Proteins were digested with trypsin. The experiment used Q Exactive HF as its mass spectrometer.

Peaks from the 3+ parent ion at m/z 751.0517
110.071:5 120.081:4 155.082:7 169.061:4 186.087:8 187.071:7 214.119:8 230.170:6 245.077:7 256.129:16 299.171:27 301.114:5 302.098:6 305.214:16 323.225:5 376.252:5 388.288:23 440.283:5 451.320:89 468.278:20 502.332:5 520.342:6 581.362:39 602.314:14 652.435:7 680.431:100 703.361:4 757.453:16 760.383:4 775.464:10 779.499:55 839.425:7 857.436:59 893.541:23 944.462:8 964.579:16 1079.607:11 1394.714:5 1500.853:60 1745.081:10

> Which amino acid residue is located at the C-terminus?
K (lysine).

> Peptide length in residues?
Number of residues: 15.

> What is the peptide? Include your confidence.
[+304.2071]-YLVVNADEGEPGTC[+47.9847]K[+304.2071] [0.90]

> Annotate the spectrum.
{"y1": 451.320, "y2": 602.314, "y3": 703.361, "y4": 760.383, "y5": 857.436, "b1": 468.278, "b2": 581.362, "b3": 680.431, "b4": 779.499, "b5": 893.541, "b6": 964.579, "b7": 1079.607, "b10": 1394.714, "y5-H2O": 839.425, "a1": 440.283, "a3": 652.435, "internal PG": 155.082, "internal NA": 186.087, "internal AD": 187.071, "internal VN": 214.119, "internal DE": 245.077, "internal PGT": 256.129, "internal NAD": 301.114, "internal DEG": 302.098, "intact tag": 305.214}

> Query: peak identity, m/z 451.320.
mz=451.320; ion=y1; description=the last residue (K), charge 1+

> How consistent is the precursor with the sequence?
The calculated m/z equals 751.0518; accordingly, the error equals -0.1 ppm.